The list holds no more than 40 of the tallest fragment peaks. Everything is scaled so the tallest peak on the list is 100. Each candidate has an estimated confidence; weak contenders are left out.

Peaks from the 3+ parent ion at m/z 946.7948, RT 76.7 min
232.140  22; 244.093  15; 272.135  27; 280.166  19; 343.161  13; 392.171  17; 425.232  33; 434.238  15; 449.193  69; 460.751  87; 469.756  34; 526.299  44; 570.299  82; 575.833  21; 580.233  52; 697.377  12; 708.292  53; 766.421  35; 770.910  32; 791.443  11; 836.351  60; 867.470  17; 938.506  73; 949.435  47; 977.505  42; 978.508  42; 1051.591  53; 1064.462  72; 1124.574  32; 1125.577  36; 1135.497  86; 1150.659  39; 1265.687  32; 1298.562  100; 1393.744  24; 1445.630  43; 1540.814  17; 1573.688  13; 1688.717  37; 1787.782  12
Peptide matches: {"RN(deam)GAGLPVTALVDQFYADLQQMGC(cam)GR": 0.95}
Modifications: deamidation on N2 and carbamidomethylation on C24; Theoretical neutral mass: 2837.3589 Da; Share of listed intensity explained: 88%; Backbone bonds with an ion: 19 of 25; Residues whose order the peaks leave open: R1-N2, G3-L6, P7-V8, G25-R26
Identified fragments: y(2)+ = 232.140, internal-DQ = 244.093, b(2)+ = 272.135, internal-VDQ = 343.161, y(3)+ = 392.171, b(9)-H2O++ = 425.232, b(9)++ = 434.238, y(4)+ = 449.193, b(10)-H2O++ = 460.751, b(10)++ = 469.756, b(11)++ = 526.299, b(6)+ = 570.299, b(12)++ = 575.833, y(5)+ = 580.233, b(14)++ = 697.377, y(6)+ = 708.292, b(8)+ = 766.421, b(15)++ = 770.910, y(7)+ = 836.351, b(9)+ = 867.470, b(10)+ = 938.506, y(8)+ = 949.435, b(11)+ = 1051.591, y(9)+ = 1064.462, y(10)+ = 1135.497, b(12)+ = 1150.659, b(13)+ = 1265.687, y(11)+ = 1298.562, b(14)+ = 1393.744, y(12)+ = 1445.630, b(15)+ = 1540.814, y(13)+ = 1573.688, y(14)+ = 1688.717, y(15)+ = 1787.782

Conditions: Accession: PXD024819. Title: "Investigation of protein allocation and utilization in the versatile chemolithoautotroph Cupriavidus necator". Origin (species): Cupriavidus necator H16. The study asks how the chemolithoautotroph Cupriavidus necator H16 allocates its proteome across growth conditions. Cells were grown in chemostats limited by fructose, formate, succinate or ammonium, with the dilution (growth) rate raised stepwise from 0.05 to 0.25 per hour. Steady-state proteomes were quantified label-free and used to constrain a resource balance analysis model. Bead-beating lysis in urea/TEAB, DTT reduction, chloroacetamide alkylation, Lys-C and trypsin digestion, SPE cleanup; nanoLC C18 (50 cm) 90 min gradient on Q Exactive HF, data-dependent top-8 acquisition, label-free. Conditions of this sample: strain: H16 (DSM 428); genome: GCA_000009285.2; material: whole cells; setting: chemostat steady state; medium: minimal medium, ammonium limitation (fructose carbon source); dilution rate: 0.20 per hour. Protease for the digest: trypsin. Measured on Q Exactive HF (HCD).